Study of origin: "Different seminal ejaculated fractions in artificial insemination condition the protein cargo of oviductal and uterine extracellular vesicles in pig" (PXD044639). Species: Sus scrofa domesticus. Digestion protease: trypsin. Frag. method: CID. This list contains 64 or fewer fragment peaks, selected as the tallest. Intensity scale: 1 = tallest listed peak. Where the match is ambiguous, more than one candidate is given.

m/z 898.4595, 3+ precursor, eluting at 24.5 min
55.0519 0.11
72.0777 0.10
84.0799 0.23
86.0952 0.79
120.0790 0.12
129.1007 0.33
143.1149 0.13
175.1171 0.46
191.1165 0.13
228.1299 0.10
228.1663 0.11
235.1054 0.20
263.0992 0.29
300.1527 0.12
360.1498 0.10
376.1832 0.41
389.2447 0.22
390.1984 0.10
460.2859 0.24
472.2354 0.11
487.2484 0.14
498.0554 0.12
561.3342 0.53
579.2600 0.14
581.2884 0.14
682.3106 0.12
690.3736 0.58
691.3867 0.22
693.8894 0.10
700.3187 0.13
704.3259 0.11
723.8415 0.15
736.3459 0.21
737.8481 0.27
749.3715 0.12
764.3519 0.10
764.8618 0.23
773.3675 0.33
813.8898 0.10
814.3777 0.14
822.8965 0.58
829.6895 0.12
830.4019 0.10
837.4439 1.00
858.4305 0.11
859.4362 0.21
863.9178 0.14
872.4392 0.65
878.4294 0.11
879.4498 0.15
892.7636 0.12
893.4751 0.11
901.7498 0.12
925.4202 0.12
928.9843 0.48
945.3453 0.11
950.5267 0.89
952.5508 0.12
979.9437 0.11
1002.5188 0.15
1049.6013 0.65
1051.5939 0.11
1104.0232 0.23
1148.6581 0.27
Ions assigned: y1 +R 175.1171, y3 +TL 389.2447, y4 +A 460.2859, y5 +T 561.3342, y6 +E 690.3736, y7 +F 837.4439, y8 +L 950.5267, y9 +V 1049.6013, y10 +V 1148.6581, b2 +VK 228.1663, b4 +ED 472.2354, b13 2+ 737.8481, b14 2+ +A 773.3675, b15 2+ +V 822.8965, b16 2+ +V 872.4392, b17 2+ +L 928.9843, b18 2+ +F 1002.5188, b14-H2O 2+ 764.3519, b14-NH3 2+ 764.8618, b15-H2O 2+ 813.8898, b15-NH3 2+ 814.3777, b16-NH3 2+ 863.9178, internal-DLA 300.1527, internal-LFE 390.1984, immonium K-NH3 84.0799, immonium L/I 86.0952, immonium F 120.0790
Proposed peptides: {"VKEDEDDKTVSDLAVVLFETATLR": 0.99}
Formula: C117H193N29O43 | Precursor mass error: -8.9 ppm | Matched intensity: 63% | Bond coverage: 12 of 23 | Measured neutral mass: 2692.357 Da | Order not fixed by the main ion series: V1-K2, E3-D4, E5-L13, T22-L23